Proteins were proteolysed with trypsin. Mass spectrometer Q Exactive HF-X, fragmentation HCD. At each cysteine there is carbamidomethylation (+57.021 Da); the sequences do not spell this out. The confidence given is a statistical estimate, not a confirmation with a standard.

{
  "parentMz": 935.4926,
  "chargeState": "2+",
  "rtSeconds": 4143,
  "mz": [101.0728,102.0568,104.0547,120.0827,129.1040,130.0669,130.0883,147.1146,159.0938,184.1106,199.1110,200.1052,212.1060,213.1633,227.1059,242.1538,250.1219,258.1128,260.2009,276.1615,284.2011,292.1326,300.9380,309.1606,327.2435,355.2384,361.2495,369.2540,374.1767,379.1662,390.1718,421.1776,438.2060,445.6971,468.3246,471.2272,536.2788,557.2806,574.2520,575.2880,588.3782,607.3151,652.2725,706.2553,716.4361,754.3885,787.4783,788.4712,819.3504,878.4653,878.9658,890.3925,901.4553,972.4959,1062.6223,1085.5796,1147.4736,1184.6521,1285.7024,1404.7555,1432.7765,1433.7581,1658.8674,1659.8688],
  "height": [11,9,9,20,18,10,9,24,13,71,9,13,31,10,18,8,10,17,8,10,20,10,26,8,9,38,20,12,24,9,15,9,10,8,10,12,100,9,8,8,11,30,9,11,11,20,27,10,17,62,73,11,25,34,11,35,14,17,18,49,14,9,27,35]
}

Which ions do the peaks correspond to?
536.2788 (y4), 878.9658 (y15++ isotope), 184.1106 (a2), 878.4653 (y15++), 1659.8688 (y14 isotope), 1085.5796 (y9), 972.4959 (y8), 212.1060 (b2), 607.3151 (y5), 1658.8674 (y14), 901.4553 (y7), 147.1146 (y1), 374.1767 (internal-PEF), 120.0827 (Imm-F), 754.3885 (y6), 284.2011 (internal-VLA), 1285.7024 (y11), 227.1059 (internal-PE), 129.1040 (y1-H2O), 1184.6521 (y10), 390.1718 (internal-PYE), 1432.7765 (y12), 471.2272 (internal-PPEF), 276.1615 (y2), 292.1326 (b3-NH3), 438.2060 (b4), 213.1633 (internal-VL), 130.0883 (y1-NH3), 102.0568 (Imm-E), 199.1110 (internal-PE-CO), 421.1776 (b4-NH3), 309.1606 (b3)

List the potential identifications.
NPPEFTVLAFFAPYEK (secure)